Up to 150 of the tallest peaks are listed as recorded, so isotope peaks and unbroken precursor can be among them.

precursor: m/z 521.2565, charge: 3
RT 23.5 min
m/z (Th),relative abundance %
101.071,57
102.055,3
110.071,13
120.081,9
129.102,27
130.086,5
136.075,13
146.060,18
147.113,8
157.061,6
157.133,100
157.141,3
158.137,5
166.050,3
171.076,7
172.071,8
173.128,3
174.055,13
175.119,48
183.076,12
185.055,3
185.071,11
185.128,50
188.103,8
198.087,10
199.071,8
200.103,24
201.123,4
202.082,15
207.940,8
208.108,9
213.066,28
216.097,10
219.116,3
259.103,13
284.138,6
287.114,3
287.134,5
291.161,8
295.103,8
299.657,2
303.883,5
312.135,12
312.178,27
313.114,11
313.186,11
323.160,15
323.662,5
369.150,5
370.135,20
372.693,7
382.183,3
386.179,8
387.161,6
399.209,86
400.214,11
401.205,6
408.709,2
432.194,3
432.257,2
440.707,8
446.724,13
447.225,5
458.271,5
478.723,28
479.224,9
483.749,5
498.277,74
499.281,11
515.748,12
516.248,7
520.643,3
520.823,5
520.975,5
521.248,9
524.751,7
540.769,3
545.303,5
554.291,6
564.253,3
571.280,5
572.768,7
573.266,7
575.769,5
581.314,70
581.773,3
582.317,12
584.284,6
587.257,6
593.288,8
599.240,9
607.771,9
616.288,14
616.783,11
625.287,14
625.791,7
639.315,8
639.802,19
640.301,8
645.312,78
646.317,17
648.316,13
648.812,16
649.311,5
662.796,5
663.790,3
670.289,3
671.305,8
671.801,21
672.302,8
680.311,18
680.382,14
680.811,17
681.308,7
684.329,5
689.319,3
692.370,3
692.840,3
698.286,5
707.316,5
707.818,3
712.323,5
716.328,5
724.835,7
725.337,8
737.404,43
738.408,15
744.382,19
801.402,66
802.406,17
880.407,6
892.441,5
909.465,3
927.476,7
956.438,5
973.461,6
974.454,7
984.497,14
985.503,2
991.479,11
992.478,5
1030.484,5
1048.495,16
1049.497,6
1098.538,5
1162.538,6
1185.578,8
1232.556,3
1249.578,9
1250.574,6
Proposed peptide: LAQSNGW(+3.99)GVM(+15.99)VSHR
Match confidence: 90%
Other possibilities: -
Mods: oxidation to kynurenine on W7 and oxidation on M10
Mass error: +0.6 ppm
Share of listed intensity explained: 67%
Backbone bonds with an ion: 13 of 13
Taxon: Homo sapiens
Residues whose order the peaks leave open: none
Annotated peaks: y1 (175.119), y2 (312.178), y3 (399.209), y4 (498.277), y5 (645.312), y5++ (323.160), y6 (744.382), y6++ (372.693), y7 (801.402), y7++ (401.205), y8 (991.479), y9 (1048.495), y9++ (524.751), y10 (1162.538), y10++ (581.773), y11 (1249.578), y11++ (625.287), y12++ (689.319), y13++ (724.835), b2 (185.128), b3 (313.186), b6 (571.280), y3-NH3 (382.183), y5-CH4SO (581.314), y5-CH4SO++ (291.161), y6-CH4SO (680.382), y7-CH4SO (737.404), y8-CH4SO (927.476), y8-H2O (973.461), y8-NH3 (974.454), y9-CH4SO (984.497), y9-H2O (1030.484), y9-H2O++ (515.748), y10-CH4SO (1098.538), y10-H2O++ (572.768), y11-CH4SO (1185.578), y11-CH4SO++ (593.288), y11-H2O++ (616.288), y12-H2O++ (680.311), y13-CH4SO++ (692.840), y13-NH3++ (716.328), a2 (157.133), NG internal (172.071), QS-CO internal (188.103), QS-H2O internal (198.087), AQ internal (200.103), SN internal (202.082), QS internal (216.097), SNG internal (259.103), AQS internal (287.134), QSNG internal (387.161), Imm-Q (101.071), Imm-H (110.071), a2 M+1 (158.137), y5++ M+1 (323.662), y3 M+1 (400.214), y4 M+1 (499.281), y9-H2O++ M+1 (516.248), y10-H2O++ M+1 (573.266), y5-CH4SO M+1 (582.317), y11++ M+1 (625.791), y5 M+1 (646.317), y12-H2O++ M+1 (680.811), y12-H2O++ M+2 (681.308), y13++ M+1 (725.337), y7-CH4SO M+1 (738.408), y7 M+1 (802.406), y9-CH4SO M+1 (985.503), y8 M+1 (992.478), y9 M+1 (1049.497), y11 M+1 (1250.574)

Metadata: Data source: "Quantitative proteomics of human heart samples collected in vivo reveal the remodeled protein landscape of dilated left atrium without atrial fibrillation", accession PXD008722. The sample was taken from Homo sapiens. Experimental condition: material: right atrium biopsy; clinical group: mitral valve regurgitation; fraction: 11. The protease used was trypsin. Fragmentation: HCD; instrument: Q Exactive.